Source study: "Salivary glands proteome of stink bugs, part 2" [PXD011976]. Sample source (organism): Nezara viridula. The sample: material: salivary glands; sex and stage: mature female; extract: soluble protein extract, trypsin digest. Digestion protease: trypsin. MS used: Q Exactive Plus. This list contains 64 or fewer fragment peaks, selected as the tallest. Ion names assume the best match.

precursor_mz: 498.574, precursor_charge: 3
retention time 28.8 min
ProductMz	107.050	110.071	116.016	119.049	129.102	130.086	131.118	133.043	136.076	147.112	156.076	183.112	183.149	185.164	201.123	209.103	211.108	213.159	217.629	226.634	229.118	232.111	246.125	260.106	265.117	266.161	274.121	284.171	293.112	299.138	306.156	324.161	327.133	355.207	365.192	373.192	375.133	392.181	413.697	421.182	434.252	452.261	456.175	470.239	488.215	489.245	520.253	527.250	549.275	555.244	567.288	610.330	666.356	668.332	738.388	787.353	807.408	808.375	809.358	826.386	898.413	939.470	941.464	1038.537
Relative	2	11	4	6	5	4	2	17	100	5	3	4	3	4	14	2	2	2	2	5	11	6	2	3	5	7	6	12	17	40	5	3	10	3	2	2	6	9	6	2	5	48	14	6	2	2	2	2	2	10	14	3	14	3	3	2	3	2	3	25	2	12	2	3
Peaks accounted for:
110.071: immonium H
129.102: y1-H2O
130.086: y1-NH3
133.043: immonium C(cam)
136.076: immonium Y
147.112: y1
185.164: int VI-CO
201.123: int EV-CO
209.103: int AH
211.108: int EV-H2O
213.159: int VI
226.634: y4^2
229.118: int EV
232.111: int C(+57.02)V-CO
246.125: int IC(+57.02)-CO
260.106: int C(+57.02)V
265.117: int YE-CO
266.161: y2-H2O
274.121: int IC(+57.02)
284.171: y2
293.112: int YE
299.138: a2
306.156: int PAH
327.133: b2
355.207: y3
373.192: int VIC(+57.02)
375.133: int C(+57.02)VD
392.181: int YEV
413.697: y7^2
421.182: int DPAH
434.252: y4-H2O
452.261: y4
456.175: b3
470.239: y8^2
488.215: int IC(+57.02)VD
527.250: a4
549.275: y5-H2O
555.244: b4
567.288: y5
666.356: y6
668.332: b5
808.375: y7-H2O
809.358: y7-NH3
826.386: y7
939.470: y8
1038.537: y9
First choice: YYEVIC(+57.02)VDPAHK, 99%
Molecular formula: C68H100N16O20S
From protein: Ribosomal protein L15 (NEZAVI_LOCUS14548, A0A9P0MW88)
Position in protein: 491-502
Residues whose order the peaks leave open: none